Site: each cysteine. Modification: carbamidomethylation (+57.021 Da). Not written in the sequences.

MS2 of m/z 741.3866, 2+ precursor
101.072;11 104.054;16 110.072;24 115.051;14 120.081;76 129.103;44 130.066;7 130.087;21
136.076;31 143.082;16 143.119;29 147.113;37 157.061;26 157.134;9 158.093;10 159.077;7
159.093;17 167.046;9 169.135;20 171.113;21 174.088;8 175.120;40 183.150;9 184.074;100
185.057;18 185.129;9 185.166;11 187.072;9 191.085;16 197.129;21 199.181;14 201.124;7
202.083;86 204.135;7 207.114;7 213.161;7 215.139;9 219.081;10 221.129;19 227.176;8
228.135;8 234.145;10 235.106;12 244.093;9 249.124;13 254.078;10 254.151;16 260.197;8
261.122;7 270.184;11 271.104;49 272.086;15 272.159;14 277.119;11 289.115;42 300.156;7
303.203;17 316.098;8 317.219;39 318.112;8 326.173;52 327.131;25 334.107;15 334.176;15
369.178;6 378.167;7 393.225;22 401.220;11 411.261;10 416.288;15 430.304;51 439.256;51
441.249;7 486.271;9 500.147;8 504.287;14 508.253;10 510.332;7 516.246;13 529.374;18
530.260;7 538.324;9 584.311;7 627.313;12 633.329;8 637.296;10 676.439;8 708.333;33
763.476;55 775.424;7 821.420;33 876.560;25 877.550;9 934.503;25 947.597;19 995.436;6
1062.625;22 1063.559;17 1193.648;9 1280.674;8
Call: SNSMDAISFVLGIK
Confidence: secure
Other contenders: none close
Monoisotopic mass: 1480.7596 Da
Bond coverage: 12 of 13
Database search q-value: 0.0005
Protein match: Structural maintenance of chromosomes protein (NCU01323, Q1K7U8)
Organism: Neurospora crassa
Order not shown by the fragments: S1-N2
Matched peaks: y1 +K at 147.113, y2 +I at 260.197, y3 +G at 317.219, y4 +L at 430.304, y5 +V at 529.374, y6 +F at 676.439, y7 +S at 763.476, y8 +I at 876.560, y9 +A at 947.597, y10 +D at 1062.625, y11 +M at 1193.648, b2 +SN at 202.083, b3 +S at 289.115, y1-H2O at 129.103, y1-NH3 at 130.087, b2-H2O at 184.074, b2-NH3 at 185.057, b3-H2O at 271.104, b3-NH3 at 272.086, a2 at 174.088, a3 at 261.122, AIS-H2O internal at 254.151, VLG internal at 270.184, AIS internal at 272.159, DAI internal at 300.156, SMD-H2O internal at 316.098, MDA internal at 318.112, SMD internal at 334.107, SFV internal at 334.176, imm(M) at 104.054, imm(F) at 120.081

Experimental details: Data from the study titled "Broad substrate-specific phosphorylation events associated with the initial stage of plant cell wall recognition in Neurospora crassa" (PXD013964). Sample from Neurospora crassa. Conditions of this sample: strain: FGSC 2489; genotype: wild type; medium: Vogel's salts, pre-grown on 2% sucrose; treatment: D-xylose; dose: 2 mM; time: 2 minute. Digestion protease: trypsin. MS instrument: Q Exactive.